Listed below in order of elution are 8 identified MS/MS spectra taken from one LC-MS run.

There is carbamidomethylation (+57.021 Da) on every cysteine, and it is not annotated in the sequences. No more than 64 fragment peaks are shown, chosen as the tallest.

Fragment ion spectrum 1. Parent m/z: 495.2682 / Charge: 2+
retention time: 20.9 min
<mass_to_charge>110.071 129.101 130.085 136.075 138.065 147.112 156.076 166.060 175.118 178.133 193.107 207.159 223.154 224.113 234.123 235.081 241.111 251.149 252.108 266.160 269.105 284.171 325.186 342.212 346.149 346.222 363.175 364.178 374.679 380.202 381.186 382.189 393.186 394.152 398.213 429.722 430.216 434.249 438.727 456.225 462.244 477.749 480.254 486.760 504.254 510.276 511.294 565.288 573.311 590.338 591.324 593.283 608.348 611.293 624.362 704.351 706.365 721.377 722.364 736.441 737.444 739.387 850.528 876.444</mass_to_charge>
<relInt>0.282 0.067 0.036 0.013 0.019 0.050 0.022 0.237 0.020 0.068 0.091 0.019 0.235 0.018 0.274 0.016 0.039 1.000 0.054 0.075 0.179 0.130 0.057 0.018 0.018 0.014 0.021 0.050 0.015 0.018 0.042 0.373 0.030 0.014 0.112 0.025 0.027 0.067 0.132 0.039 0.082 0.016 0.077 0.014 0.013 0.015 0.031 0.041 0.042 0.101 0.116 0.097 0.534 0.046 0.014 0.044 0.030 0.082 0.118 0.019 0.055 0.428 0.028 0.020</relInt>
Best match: LHMPLNHK (99%)
Molecular formula: C44H72N14O10S; Bonds covered: 7 of 7; Precursor neutral mass: 988.522 Da
Fragment matches: 251.15 is b2, 608.35 is y5, 739.39 is y6, 382.19 is b3, 110.07 is immonium H, 223.15 is a2, 269.11 is int HM, 438.73 is y7^2, 284.17 is y2, 722.36 is y6-NH3, 591.32 is y5-NH3, 398.21 is y3, 462.24 is int PLNH, 266.16 is y2-H2O, 129.10 is y1-H2O, 325.19 is int PLN, 252.11 is int NH, 364.18 is b3-H2O, 147.11 is y1, 381.19 is y3-NH3, 241.11 is int HM-CO, 456.23 is int MPLN, 130.09 is y1-NH3, 511.29 is y4, 706.37 is b6, 430.22 is y7-NH3^2, 876.44 is y7, 224.11 is int NH-CO, 380.20 is y3-H2O, 486.76 is p-NH3^2

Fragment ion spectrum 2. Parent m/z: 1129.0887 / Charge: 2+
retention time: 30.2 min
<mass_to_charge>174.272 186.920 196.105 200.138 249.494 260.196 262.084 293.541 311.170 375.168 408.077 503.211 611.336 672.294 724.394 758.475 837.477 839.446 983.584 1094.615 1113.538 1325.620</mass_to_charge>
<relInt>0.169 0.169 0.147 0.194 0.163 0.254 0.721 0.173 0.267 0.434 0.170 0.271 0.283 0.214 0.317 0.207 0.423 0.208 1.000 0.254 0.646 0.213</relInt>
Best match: M(ox)NIETINNSIQPQKEQLLK (90%)
Molecular formula: C96H165N27O33S; Bonds covered: 5 of 18; Precursor neutral mass: 2256.163 Da
Fragment matches: 983.58 is y8, 262.08 is b2, 375.17 is b3, 724.39 is int PQKEQL, 311.17 is b3-CH4SO, 260.20 is y2, 1094.62 is y9-NH3, 758.48 is y6

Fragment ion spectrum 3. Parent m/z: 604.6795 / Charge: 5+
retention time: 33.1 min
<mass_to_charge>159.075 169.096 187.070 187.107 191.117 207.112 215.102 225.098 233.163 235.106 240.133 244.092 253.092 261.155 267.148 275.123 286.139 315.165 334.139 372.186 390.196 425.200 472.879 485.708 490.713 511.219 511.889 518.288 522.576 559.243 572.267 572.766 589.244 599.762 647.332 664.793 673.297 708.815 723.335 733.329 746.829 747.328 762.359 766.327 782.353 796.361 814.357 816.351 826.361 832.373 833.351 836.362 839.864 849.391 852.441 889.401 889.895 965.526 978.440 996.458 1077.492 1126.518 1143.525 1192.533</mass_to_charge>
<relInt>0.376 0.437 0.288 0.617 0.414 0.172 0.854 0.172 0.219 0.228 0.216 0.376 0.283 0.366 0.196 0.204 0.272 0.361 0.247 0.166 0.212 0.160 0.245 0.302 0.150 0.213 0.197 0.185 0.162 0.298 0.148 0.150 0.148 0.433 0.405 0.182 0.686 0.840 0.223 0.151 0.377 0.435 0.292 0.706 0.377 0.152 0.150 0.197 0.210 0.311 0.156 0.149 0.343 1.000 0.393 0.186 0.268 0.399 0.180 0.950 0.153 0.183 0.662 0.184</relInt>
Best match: VDAFIDHHLQDSHDFVFFSDEKENK (90%)
Molecular formula: C136H191N35O44; Bonds covered: 11 of 24; Precursor neutral mass: 3018.361 Da
Fragment matches: 849.39 is y7, 996.46 is y8, 215.10 is b2, 1143.53 is y9, 187.11 is a2, 647.33 is y5, 261.16 is y2, 315.17 is y5-H2O^2, 762.36 is y6, 286.14 is b3, 889.90 is b15^2 13C, 334.14 is int DAF, 390.20 is y3, 889.40 is b15^2, 518.29 is y4, 978.44 is y8-H2O, 372.19 is y3-H2O, 425.20 is y7^2, 1077.49 is b18-NH3^2, 572.77 is y9^2 13C, 572.27 is y9^2

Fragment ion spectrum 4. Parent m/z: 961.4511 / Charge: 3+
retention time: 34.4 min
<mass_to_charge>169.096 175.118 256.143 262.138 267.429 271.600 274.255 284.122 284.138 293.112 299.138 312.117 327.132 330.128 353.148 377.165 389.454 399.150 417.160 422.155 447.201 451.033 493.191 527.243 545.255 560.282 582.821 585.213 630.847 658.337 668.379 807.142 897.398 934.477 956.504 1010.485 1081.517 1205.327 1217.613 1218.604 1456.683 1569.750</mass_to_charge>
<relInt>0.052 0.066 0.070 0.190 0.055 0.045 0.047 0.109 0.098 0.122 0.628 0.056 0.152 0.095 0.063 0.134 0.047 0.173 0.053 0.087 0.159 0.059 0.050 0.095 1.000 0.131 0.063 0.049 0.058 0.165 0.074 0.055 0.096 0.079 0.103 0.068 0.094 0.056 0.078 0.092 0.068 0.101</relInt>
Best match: YYEEAINETSKEHAPWYIIPADDK (90%)
Molecular formula: C132H188N30O43; Bonds covered: 8 of 23; Precursor neutral mass: 2881.331 Da
Fragment matches: 545.26 is y5, 299.14 is a2, 262.14 is y2, 399.15 is int PADD, 658.34 is y6, 447.20 is int PWY, 327.13 is b2, 377.17 is y3, 560.28 is int PWYI, 293.11 is int YE, 284.12 is int PAD, 284.14 is int PW, 527.24 is y5-H2O, 330.13 is int EEA, 422.16 is int YEE, 934.48 is y8, 1217.61 is y10, 256.14 is int PW-CO, 312.12 is int EEA-H2O, 169.10 is int AP, 493.19 is int YEEA, 585.21 is b4

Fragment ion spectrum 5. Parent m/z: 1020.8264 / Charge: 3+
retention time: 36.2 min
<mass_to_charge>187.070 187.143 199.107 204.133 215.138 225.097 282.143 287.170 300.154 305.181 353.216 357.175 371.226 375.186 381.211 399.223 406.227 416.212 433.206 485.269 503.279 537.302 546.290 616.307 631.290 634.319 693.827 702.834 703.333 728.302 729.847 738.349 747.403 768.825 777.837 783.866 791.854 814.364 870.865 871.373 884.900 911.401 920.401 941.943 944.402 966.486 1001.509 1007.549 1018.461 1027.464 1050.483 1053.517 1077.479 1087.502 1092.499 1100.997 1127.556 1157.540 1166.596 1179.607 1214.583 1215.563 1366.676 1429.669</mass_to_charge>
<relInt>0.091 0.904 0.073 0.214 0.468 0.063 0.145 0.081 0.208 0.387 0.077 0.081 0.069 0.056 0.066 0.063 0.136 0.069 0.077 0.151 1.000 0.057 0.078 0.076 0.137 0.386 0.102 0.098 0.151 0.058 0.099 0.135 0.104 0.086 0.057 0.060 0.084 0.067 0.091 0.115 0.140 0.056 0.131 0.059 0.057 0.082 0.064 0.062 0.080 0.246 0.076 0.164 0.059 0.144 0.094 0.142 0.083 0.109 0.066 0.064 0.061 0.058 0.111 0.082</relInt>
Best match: TIVGFSHTHFSGTGHSDLGDFLIMPTTGK (99%)
Molecular formula: C137H206N36O42S; Bonds covered: 16 of 28; Precursor neutral mass: 3059.457 Da
Fragment matches: 503.28 is y5, 187.14 is a2, 215.14 is b2, 305.18 is y3, 634.32 is y6, 1027.46 is b20^2, 204.13 is y2, 300.15 is int PTT, 485.27 is y5-H2O, 282.14 is int PTT-H2O, 1101.00 is b21^2, 884.90 is b17^2, 406.23 is y4, 1157.54 is b22^2, 747.40 is y7, 1127.56 is b10, 1429.67 is b14, 357.18 is int PTTG, 287.17 is y3-H2O, 1018.46 is b20-H2O^2, 433.21 is int LGDF, 353.22 is b4-H2O, 616.31 is y6-H2O, 199.11 is int PT, 371.23 is b4, 1179.61 is y11, 225.10 is int SH, 1007.55 is y9, 1214.58 is b11, 783.87 is b15^2

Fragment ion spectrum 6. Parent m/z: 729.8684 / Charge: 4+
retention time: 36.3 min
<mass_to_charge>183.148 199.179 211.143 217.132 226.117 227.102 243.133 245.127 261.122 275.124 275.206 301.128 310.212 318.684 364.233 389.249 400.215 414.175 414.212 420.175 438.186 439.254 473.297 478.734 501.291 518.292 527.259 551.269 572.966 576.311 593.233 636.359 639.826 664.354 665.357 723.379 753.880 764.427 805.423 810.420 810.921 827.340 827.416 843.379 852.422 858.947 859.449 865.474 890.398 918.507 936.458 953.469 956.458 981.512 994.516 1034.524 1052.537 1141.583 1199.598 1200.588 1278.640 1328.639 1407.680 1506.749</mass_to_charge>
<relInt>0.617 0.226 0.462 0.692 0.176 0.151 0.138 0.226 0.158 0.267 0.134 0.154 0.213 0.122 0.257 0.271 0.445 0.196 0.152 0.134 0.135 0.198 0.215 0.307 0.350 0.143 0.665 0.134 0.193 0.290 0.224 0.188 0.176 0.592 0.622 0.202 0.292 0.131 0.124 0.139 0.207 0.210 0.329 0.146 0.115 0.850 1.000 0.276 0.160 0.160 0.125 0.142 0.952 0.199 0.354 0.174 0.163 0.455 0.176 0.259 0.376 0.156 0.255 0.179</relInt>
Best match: ILHHYYEPFPIVEHFETVFENKK (99%)
Molecular formula: C141H198N32O36; Bonds covered: 19 of 22; Precursor neutral mass: 2915.444 Da
Fragment matches: 859.45 is y14^2 13C, 956.46 is b7, 858.95 is y14^2, 217.13 is int PF-CO, 527.26 is b8^2, 665.36 is y5, 183.15 is int PI-CO, 664.35 is b5, 211.14 is int PI, 1141.58 is y9, 1278.64 is y10, 994.52 is y8, 501.29 is b4, 827.42 is b6, 478.73 is b7^2, 753.88 is y12^2, 576.31 is int PIVEH, 865.47 is y7, 389.25 is y3, 275.12 is int HH, 1200.59 is b9, 364.23 is b3, 1407.68 is y11, 245.13 is int PF, 199.18 is a2, 593.23 is int HYYE, 473.30 is a4, 310.21 is int PIV, 810.92 is y13^2 13C, 723.38 is int PIVEHF, 439.25 is int PIVE, 414.18 is int EHF, 572.97 is y14^3, 636.36 is a5, 1506.75 is y12, 639.83 is y10^2, 301.13 is int HY, 414.21 is b6^2, 227.10 is int EP, 518.29 is y4, 810.42 is y13^2, 438.19 is int HHY, 551.27 is int LHHY, 275.21 is y2, 764.43 is y6

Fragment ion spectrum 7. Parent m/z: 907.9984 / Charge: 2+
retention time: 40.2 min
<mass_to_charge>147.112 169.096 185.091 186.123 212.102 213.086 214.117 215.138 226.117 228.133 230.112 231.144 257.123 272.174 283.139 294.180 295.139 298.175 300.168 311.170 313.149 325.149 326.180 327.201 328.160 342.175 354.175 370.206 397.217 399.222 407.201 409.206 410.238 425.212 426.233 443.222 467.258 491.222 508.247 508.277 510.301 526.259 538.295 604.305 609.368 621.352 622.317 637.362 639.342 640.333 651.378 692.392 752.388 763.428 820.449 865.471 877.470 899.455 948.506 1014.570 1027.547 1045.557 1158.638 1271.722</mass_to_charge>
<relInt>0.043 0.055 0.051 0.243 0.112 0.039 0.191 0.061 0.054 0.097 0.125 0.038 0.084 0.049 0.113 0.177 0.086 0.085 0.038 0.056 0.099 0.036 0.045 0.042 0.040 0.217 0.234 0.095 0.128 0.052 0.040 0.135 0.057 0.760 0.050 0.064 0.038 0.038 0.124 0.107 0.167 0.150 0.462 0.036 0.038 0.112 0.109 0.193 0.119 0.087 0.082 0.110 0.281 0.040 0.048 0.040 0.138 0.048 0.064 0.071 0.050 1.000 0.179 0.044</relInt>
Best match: NVQTTLIPAGGAAIVDFK (99%)
Molecular formula: C82H135N21O25; Bonds covered: 16 of 17; Precursor neutral mass: 1813.982 Da
Fragment matches: 1045.56 is y11, 425.21 is b4-H2O, 186.12 is a2, 354.18 is int PAGGA, 342.18 is b3, 214.12 is b2, 1158.64 is y12, 294.18 is y2, 526.26 is b5-H2O, 877.47 is y9, 409.21 is y3, 230.11 is int QT, 639.34 is b6-H2O, 283.14 is int PAGG, 621.35 is y5, 212.10 is int QT-H2O, 692.39 is y6, 508.28 is y4, 228.13 is int VQ, 640.33 is b6-NH3, 257.12 is int AGGA, 948.51 is y10, 443.22 is b4, 215.14 is int TL, 169.10 is int PA, 226.12 is int PAG, 399.22 is int AIVD, 1027.55 is y11-H2O, 820.45 is y8, 1271.72 is y13, 147.11 is y1, 763.43 is y7, 325.15 is b3-NH3

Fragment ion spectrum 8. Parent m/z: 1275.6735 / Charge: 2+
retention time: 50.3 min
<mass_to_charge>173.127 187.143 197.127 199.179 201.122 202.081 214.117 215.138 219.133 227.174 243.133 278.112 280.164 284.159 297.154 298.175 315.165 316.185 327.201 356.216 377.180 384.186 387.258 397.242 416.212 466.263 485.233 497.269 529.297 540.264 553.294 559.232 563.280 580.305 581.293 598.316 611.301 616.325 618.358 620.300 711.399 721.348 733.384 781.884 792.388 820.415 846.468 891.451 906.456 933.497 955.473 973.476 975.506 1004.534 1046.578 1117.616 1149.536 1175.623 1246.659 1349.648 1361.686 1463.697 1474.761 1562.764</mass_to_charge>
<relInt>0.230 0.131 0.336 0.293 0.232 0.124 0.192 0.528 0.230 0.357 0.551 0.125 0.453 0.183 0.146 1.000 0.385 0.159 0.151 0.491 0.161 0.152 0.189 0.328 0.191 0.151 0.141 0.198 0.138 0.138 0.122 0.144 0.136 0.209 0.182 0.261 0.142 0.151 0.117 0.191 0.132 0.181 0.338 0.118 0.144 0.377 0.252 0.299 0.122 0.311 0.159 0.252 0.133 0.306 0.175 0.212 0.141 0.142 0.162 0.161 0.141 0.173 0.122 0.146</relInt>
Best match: ITTVNSIEDLASLDKYNVLLEIS (90%)
Molecular formula: C113H188N26O40; Bonds covered: 6 of 22; Precursor neutral mass: 2549.332 Da
Fragment matches: 298.18 is b3-H2O, 215.14 is b2, 356.22 is int LLE, 315.17 is int TVN, 197.13 is b2-H2O, 397.24 is b4-H2O, 598.32 is b6-H2O, 973.48 is b9, 201.12 is y2-H2O, 219.13 is y2, 416.21 is int TTVN, 377.18 is int YNV, 955.47 is b9-H2O, 316.19 is b3, 327.20 is int NVL, 616.33 is b6, 297.15 is int TVN-H2O, 1175.62 is y10-H2O, 529.30 is b5, 711.40 is b7-H2O, 187.14 is a2

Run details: Material from Flavobacterium johnsoniae UW101 was analysed. The sample: strain: UW101; material: soluble fraction; extract: SDS-PAGE gel bands, trypsin digest. Digestion protease: trypsin. Acquisition was done on Orbitrap Fusion Lumos.